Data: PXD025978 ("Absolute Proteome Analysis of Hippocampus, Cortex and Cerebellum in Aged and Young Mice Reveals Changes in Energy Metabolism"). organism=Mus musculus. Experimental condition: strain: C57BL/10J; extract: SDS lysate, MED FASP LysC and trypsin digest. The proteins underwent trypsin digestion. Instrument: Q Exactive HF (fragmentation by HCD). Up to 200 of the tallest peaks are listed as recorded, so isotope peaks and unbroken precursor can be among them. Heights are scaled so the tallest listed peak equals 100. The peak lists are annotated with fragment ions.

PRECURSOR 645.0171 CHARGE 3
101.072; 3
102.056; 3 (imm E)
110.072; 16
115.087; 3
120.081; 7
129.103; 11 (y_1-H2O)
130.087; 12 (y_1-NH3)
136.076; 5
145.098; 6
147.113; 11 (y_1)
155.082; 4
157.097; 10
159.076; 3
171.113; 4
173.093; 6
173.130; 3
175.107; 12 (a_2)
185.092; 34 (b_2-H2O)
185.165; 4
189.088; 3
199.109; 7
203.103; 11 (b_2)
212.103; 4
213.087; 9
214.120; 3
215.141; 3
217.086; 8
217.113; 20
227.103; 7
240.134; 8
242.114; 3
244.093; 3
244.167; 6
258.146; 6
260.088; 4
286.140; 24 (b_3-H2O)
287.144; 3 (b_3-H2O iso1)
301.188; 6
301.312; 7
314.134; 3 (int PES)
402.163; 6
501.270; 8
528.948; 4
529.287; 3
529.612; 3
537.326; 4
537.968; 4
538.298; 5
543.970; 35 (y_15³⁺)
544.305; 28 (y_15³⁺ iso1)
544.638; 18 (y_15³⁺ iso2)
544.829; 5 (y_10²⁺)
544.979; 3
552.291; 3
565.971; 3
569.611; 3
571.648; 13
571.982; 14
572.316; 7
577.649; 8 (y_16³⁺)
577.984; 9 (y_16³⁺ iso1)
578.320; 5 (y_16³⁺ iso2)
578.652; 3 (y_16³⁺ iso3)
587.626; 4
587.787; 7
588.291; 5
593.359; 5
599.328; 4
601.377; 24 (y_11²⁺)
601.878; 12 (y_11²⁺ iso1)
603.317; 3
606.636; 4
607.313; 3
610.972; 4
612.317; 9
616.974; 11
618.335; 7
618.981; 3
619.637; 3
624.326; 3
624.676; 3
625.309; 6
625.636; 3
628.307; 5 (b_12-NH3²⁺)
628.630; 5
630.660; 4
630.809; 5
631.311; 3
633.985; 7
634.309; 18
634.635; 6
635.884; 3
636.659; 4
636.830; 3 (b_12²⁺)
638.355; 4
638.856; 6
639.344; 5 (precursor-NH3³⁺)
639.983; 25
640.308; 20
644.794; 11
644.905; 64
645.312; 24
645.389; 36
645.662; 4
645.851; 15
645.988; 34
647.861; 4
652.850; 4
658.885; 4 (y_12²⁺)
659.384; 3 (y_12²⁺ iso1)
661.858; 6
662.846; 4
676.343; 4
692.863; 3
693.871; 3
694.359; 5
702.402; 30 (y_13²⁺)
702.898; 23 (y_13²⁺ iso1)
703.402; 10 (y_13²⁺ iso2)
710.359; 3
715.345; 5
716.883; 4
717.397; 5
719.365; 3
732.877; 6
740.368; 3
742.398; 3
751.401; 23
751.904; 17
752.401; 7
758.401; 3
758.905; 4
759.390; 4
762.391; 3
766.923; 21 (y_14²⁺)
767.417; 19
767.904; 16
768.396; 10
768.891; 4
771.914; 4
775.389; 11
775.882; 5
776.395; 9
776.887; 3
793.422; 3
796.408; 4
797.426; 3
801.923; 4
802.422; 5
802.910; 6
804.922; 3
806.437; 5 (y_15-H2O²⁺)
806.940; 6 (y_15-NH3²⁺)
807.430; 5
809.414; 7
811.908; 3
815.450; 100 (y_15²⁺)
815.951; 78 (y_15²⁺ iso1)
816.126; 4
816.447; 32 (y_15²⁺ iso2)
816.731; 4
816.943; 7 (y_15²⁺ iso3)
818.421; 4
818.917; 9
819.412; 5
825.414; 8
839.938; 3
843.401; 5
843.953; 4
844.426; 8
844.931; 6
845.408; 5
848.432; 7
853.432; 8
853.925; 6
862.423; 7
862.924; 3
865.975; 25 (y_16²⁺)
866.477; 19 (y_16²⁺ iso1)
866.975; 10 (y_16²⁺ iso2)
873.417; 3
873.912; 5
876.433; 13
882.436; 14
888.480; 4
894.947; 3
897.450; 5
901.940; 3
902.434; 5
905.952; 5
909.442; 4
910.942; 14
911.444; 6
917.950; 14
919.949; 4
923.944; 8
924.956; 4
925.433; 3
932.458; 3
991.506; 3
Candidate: TTTPESDLGTLRLTSGRK
Confidence: very likely, 90%
Modifications: none | Explained intensity: 37% | Bond coverage: 9 of 17 | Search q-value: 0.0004 | Taxon: Mus musculus | Precursor neutral mass: 1932.029 Da